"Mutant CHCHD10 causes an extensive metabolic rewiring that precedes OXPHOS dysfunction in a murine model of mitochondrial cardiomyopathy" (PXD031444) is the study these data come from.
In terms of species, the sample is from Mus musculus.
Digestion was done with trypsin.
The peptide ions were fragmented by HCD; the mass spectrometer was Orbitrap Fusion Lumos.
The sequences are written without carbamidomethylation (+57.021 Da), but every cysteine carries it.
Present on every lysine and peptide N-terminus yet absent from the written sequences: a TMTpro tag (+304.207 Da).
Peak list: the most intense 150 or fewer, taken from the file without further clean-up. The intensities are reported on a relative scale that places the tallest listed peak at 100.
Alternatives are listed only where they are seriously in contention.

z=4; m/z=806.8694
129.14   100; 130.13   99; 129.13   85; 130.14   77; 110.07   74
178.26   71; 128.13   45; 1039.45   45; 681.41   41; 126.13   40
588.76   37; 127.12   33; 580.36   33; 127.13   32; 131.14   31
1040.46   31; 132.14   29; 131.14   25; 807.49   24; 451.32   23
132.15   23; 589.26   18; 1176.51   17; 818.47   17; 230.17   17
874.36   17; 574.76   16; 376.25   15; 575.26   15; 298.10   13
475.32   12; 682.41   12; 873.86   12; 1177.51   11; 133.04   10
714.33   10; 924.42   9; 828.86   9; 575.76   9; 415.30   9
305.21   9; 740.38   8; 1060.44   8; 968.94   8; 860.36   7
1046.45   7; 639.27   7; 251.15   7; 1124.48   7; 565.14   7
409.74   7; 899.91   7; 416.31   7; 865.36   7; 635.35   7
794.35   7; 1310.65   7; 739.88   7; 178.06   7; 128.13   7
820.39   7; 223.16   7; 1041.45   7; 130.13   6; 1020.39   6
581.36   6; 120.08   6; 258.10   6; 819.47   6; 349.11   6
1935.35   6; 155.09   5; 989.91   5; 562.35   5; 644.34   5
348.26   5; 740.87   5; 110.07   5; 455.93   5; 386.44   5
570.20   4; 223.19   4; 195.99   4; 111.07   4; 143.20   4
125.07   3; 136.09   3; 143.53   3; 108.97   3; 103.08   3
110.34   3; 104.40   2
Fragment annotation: y1+ +K (451.32) | y2+ +E (580.36) | y3+ +T (681.41) | y4+ +H (818.47) | y4++ (409.74) | y8+ (1310.65) | y10++ +PA (739.88) | y12++ +CC (899.91) | b1+ +A (376.25) | b2+ +V (475.32) | b3+ +C (635.35) | b5+ +CE (924.42) | b6+ +D (1039.45) | b7+ +H (1176.51) | b7++ (588.76) | b11++ (873.86) | y2-H2O+ (562.35) | a1+ (348.26) | int. HI-CO (223.16) | int. HI (251.15) | int. HC (298.10) | int. CCED (565.14) | immonium H (110.07) | immonium F (120.08) | immonium C(cam) (133.04) | intact tag (305.21) | reporter ion (126.13) | reporter ion (127.12) | reporter ion (127.13) | reporter ion (128.13) | reporter ion (128.13) | reporter ion (129.13) | reporter ion (129.14) | reporter ion (130.13) | reporter ion (130.13) | reporter ion (130.14) | reporter ion (131.14) | reporter ion (131.14) | reporter ion (132.14) | reporter ion (132.15) | immonium H isotope (111.07) | y2+ isotope (581.36) | b7++ isotope (589.26) | y3+ isotope (682.41) | y10++ isotope (740.38) | y4+ isotope (819.47) | b11++ isotope (874.36) | b6+ isotope (1040.46) | b6+ 2nd isotope (1041.45) | b7+ isotope (1177.51)
Leading candidate: AVCCEDHIHCCPAGFQCHTEK
Estimated probability: 99%
Modifications: only the fixed ones
Error: +3.4 ppm
Intensity explained: 77%
Bond coverage: 13 of 20
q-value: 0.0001